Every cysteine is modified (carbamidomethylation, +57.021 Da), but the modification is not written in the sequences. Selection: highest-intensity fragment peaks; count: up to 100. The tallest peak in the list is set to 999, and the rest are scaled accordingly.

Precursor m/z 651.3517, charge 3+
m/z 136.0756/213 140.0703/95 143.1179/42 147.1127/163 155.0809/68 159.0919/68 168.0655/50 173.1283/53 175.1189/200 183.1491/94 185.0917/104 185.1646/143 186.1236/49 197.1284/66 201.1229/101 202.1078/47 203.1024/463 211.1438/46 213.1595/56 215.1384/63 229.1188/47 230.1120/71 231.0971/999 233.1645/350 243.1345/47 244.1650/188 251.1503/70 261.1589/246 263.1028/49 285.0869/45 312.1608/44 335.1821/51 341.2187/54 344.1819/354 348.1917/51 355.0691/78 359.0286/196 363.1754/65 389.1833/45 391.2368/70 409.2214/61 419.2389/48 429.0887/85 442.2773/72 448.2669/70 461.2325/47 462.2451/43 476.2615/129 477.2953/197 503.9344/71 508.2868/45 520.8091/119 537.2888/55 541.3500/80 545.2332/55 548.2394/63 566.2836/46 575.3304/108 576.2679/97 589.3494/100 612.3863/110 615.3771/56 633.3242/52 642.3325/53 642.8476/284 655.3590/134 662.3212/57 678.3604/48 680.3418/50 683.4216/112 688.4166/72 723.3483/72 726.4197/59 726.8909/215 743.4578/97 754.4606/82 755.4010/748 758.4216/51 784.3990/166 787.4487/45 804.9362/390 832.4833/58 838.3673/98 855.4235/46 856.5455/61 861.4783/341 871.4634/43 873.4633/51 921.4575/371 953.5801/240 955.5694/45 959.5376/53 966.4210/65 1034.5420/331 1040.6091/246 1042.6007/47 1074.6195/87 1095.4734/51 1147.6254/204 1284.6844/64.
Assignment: TELVGPAHLIHEFVAYR (confidence 99%)
PTMs: none; Precursor mass error: +0.9 ppm; Cleavages seen: 14 of 16; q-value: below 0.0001; From protein: Apoptotic protease-activating factor 1 (Apaf1, O88879); Residues: 514-530; Protein's organism: Mus musculus; Residues whose order the peaks leave open: T1-E2, A15-Y16
Marked peaks: 136.0756 is immonium Y | 155.0809 is internal GP | 175.1189 is y1 | 185.1646 is internal LV-CO | 203.1024 is a2 | 213.1595 is internal LV | 215.1384 is internal EL-CO | 231.0971 is b2 | 243.1345 is internal EL | 251.1503 is internal HL | 344.1819 is b3 | 363.1754 is internal GPAH | 409.2214 is y3 | 419.2389 is internal PAHL | 461.2325 is y7++ | 508.2868 is y4 | 642.8476 is y10++ | 655.3590 is y5 | 678.3604 is y11++ | 726.8909 is y12++ | 755.4010 is y13++ | 784.3990 is y6 | 804.9362 is y14++ | 861.4783 is y15++ | 921.4575 is y7 | 1034.5420 is y8 | 1147.6254 is y9 | 1284.6844 is y10

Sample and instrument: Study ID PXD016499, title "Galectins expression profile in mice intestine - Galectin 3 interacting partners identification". Species sampled: Mus musculus. Experimental condition: strain: C57BL/6; material: jejunum enterocytes. The proteins underwent trypsin digestion. Fragmentation technique: HCD.